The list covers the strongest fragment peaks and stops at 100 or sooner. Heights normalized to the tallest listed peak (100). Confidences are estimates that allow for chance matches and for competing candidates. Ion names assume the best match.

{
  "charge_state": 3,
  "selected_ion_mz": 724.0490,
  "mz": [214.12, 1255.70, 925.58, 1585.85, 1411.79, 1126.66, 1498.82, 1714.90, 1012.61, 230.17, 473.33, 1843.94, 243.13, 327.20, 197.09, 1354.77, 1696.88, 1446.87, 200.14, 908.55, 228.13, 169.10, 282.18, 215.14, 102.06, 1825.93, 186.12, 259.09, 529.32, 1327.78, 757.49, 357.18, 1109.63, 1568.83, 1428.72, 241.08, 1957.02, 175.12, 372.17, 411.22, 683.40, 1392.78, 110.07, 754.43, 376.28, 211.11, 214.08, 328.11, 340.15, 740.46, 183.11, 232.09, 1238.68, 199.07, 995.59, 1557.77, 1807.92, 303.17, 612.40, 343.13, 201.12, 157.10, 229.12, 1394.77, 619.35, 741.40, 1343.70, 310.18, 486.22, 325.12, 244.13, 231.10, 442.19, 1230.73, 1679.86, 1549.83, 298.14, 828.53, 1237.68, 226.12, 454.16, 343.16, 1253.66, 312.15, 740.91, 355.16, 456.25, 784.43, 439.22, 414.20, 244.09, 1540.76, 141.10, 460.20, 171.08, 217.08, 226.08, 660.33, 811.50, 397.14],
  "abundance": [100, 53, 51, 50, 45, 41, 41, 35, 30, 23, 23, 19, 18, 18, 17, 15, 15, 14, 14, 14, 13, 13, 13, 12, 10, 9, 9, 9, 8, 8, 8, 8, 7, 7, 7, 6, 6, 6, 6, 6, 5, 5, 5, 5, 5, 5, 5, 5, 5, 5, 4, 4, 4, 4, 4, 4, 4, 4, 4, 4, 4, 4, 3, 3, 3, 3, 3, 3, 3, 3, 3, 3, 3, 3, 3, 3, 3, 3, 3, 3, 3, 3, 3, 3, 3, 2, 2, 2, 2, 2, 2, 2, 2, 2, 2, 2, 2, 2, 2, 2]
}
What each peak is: imm(E) at 102.06, int PA-28 at 141.10, int GV at 157.10, int PA at 169.10, a2 at 186.12, b2-17 at 197.09, int ES-18 at 199.07, int NL-28 at 200.14, int VE-28 at 201.12, int VE-18 at 211.11, int SSG-18 at 214.08, b2 at 214.12, int LE-28 at 215.14, int ES at 217.08, int EN-18 at 226.08, int PAG at 226.12, int NL at 228.13, int VE at 229.12, whole tag at 230.17, int EE-28 at 231.10, int SSG at 232.09, int EE-18 at 241.08, int LE at 243.13, int EN at 244.09, int SGV at 244.13, int EE at 259.09, b3-17 at 310.18, b3 at 327.20, int VEN at 343.16, int NLE at 357.18, int LEE at 372.17, y1 at 376.28, b4-17 at 439.22, b4 at 456.25, y2 at 473.33, int NLEE at 486.22, y3-17 at 612.40, y10-18(2+) at 619.35, y5-17 at 740.46, y13-18(2+) at 740.91, y13-17(2+) at 741.40, y5 at 757.49, y14-18(2+) at 784.43, y6-17 at 811.50, y6 at 828.53, y7-17 at 908.55, y7 at 925.58, y8-17 at 995.59, y8 at 1012.61, y9-17 at 1109.63, y9 at 1126.66, y10-17 at 1238.68, y10 at 1255.70, y11 at 1354.77, y12-17 at 1394.77, y12 at 1411.79, y13 at 1498.82, y14-17 at 1568.83, y14 at 1585.85, y15-18 at 1696.88, y15 at 1714.90, y16-18 at 1825.93, y16 at 1843.94, y17 at 1957.02
ID: VNLEESSGVENSPAGARPK[+229.1629]
Certainty: 99%
Modified residues: a TMT 6/10/11-plex tag on K19
Chemical formula: C88[13C]4H153N26[15N]O33
Theoretical neutral mass: 2169.1229 Da
From protein: Sec1 family domain-containing protein 1 (SCFD1, Q8WVM8)
Protein positions: 292-310
Observed mass: 2169.125 Da
Residues the ladder does not order: V1-N2, G15-R17

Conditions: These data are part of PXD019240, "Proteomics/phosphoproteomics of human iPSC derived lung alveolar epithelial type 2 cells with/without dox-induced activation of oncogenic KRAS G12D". The origin of the sample is Homo sapiens. The sample: strain: iPSC line with NKX2-1 GFP and SFTPC tdTomato reporters; material: iPSC-derived alveolar epithelial type 2 cells; genotype: doxycycline-inducible KRAS G12D in AAVS1; extract: whole proteome; tmt mix: doxycycline vs vehicle. The protease used was trypsin. Mass spectrometer used: Q Exactive HF-X. Multiply charged fragments may be listed at their singly charged m/z, since the data were charge-deconvoluted.